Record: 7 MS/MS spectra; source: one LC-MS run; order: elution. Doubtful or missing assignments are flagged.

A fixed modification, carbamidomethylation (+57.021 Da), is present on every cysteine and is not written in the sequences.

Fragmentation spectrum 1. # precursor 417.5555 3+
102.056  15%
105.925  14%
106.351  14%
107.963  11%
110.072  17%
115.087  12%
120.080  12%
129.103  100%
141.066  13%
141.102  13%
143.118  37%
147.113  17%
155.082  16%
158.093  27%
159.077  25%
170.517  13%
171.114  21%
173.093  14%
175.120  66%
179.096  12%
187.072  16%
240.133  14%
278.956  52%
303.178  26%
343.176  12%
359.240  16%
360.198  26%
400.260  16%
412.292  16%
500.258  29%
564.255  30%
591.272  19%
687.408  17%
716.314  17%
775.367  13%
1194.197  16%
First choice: KLAVSSTM[+15.9949]GGGAR
Confidence in the match: 0.90
Peak assignments: y1-NH3+ (158.093), y1+ (175.120), y3+ (303.178), y4-NH3+ (343.176), y4+ (360.198), b4+ (412.292), y6-CH4SO+ (500.258), y6+ (564.255), b7+ (687.408), y9-CH4SO+ (775.367)

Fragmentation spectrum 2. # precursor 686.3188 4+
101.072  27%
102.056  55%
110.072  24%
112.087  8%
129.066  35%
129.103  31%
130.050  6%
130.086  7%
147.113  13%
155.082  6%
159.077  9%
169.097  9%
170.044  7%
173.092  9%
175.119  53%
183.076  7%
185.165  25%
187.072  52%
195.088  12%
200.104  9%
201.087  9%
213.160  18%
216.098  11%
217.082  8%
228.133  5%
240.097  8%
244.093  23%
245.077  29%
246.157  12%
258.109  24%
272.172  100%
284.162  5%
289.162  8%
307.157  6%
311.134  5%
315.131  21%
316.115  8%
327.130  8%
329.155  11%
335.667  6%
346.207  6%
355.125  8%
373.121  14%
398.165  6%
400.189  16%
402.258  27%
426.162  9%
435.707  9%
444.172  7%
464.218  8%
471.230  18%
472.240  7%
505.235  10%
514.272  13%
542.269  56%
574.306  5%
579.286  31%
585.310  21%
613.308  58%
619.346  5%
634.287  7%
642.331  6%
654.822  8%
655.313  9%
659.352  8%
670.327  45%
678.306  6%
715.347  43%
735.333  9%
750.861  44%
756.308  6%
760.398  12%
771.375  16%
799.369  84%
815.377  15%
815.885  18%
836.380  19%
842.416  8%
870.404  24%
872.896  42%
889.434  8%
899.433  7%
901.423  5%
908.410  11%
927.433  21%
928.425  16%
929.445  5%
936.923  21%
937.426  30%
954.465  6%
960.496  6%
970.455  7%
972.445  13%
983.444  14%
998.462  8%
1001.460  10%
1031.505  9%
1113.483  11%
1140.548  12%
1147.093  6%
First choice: unknown

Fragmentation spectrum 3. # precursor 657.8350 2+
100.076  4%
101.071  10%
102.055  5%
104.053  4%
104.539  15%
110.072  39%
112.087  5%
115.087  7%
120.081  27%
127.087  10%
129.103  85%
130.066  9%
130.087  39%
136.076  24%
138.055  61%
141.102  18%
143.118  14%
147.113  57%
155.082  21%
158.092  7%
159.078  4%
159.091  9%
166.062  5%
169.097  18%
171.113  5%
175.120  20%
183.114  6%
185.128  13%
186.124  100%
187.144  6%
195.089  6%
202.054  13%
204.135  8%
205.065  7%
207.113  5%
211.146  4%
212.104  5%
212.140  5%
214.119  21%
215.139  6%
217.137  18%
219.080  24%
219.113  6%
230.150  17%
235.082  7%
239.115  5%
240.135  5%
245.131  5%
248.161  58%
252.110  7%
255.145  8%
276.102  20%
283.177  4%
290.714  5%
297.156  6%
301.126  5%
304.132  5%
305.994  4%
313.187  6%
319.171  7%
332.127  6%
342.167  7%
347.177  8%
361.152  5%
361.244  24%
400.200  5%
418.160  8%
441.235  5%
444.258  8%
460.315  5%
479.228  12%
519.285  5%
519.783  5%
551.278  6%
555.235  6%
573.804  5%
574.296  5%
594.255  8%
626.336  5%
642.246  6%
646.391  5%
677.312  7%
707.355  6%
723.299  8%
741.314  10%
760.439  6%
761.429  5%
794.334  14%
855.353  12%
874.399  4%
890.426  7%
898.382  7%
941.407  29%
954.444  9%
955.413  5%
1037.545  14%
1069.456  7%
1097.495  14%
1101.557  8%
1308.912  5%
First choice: NVM[+15.9949]GHNWVLTK
Confidence in the match: 0.99
Peak assignments: imm M (104.053), imm H (110.072), y1-H2O+ (129.103), y1-NH3+ (130.087), y1+ (147.113), imm W (159.091), a2+ (186.124), b2+ (214.119), y2-H2O+ (230.150), y2+ (248.161), b3-CH4SO+ (297.156), int. VM[+15.9949]G (304.132), b3+ (361.152), y3+ (361.244), int. NWV (400.200), y4+ (460.315), y9++ (551.278), b5+ (555.235), y5+ (646.391), y6+ (760.439), b7+ (855.353), b8-CH4SO+ (890.426), y9+ (1101.557)

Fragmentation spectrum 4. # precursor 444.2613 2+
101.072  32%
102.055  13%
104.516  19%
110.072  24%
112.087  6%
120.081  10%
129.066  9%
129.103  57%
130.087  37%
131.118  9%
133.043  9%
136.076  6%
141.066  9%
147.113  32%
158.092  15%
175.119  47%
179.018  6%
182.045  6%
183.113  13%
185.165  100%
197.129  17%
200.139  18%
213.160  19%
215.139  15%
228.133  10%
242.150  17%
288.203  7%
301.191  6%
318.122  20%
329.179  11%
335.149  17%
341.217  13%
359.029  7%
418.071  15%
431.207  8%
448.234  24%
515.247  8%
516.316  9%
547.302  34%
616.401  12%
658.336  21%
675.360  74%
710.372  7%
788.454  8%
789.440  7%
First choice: VIQVLCR
Confidence in the match: 0.99
Peak assignments: imm Q (101.072), imm R-NH3 (112.087), imm C(cam) (133.043), y1-NH3+ (158.092), y1+ (175.119), a2+ (185.165), int. QV-CO (200.139), b2+ (213.160), int. QV (228.133), int. IQ (242.150), y2-NH3+ (318.122), y2+ (335.149), b3+ (341.217), y3-NH3+ (431.207), y3+ (448.234), y4+ (547.302), y5-NH3+ (658.336), y5+ (675.360)

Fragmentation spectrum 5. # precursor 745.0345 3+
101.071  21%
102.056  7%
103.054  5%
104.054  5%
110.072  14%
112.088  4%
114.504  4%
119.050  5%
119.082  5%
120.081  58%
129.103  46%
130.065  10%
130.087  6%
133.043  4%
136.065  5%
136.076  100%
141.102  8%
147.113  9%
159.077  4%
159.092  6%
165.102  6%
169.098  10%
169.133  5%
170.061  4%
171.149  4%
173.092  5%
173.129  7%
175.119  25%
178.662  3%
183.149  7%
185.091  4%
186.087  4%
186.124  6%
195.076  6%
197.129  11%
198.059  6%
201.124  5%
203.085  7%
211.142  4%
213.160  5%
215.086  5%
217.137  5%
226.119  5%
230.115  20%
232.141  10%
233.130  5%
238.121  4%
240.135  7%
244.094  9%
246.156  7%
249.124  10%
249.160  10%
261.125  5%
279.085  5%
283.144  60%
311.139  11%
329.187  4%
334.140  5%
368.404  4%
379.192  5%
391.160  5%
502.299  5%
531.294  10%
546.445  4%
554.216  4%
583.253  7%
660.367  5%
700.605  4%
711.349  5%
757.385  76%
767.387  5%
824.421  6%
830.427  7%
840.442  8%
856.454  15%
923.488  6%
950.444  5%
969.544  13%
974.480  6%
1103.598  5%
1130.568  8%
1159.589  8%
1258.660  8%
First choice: YFQDPANNADKLVPEGIEGR
Confidence in the match: 0.90
Peak assignments: imm Q (101.071), imm E (102.056), imm R-NH3 (112.088), imm F (120.081), imm Y (136.076), int. PA-CO (141.102), int. PA (169.098), int. VP-CO (169.133), y1+ (175.119), int. AN (186.087), int. VP (197.129), int. LV (213.160), y2+ (232.141), int. QD (244.094), a2+ (283.144), b2+ (311.139), y7++ (379.192), int. FQD (391.160), y5+ (531.294), y7+ (757.385), y16++ (840.442), y8+ (856.454), y9+ (969.544)

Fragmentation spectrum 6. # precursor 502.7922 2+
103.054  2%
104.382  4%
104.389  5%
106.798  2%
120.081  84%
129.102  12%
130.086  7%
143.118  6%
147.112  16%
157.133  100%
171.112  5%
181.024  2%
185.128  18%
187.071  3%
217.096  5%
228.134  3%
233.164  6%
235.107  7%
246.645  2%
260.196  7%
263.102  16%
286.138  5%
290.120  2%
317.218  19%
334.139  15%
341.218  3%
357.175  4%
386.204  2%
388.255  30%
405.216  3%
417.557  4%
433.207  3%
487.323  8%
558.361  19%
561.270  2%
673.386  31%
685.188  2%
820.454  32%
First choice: ALFDAVAGLK
Confidence in the match: 0.99
Peak assignments: imm F (120.081), y1-H2O+ (129.102), y1-NH3+ (130.086), int. AV-CO (143.118), y1+ (147.112), a2+ (157.133), int. AV (171.112), b2+ (185.128), int. DA (187.071), int. VAG (228.134), int. FD-CO (235.107), y2+ (260.196), int. FD (263.102), int. DAV (286.138), y3+ (317.218), int. FDA (334.139), int. VAGL (341.218), int. DAVA (357.175), y4+ (388.255), int. FDAV (433.207), y5+ (487.323), y6+ (558.361), y7+ (673.386), y8+ (820.454)

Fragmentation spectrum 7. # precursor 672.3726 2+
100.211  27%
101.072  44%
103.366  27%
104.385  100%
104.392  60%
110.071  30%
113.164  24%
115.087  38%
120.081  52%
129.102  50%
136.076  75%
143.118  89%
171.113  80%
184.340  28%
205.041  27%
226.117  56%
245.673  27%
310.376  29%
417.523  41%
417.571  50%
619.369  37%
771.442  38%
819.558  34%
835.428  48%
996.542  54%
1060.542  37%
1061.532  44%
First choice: GILPQDTLAM[+15.9949]LR
Confidence in the match: 0.90
Peak assignments: imm Q (101.072), a2+ (143.118), b2+ (171.113), y5+ (619.369), y7+ (835.428), y9-CH4SO+ (996.542), y9+ (1060.542)

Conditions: Material from Bordetella bronchiseptica was analysed. The digestion used trypsin. MS used: Q Exactive.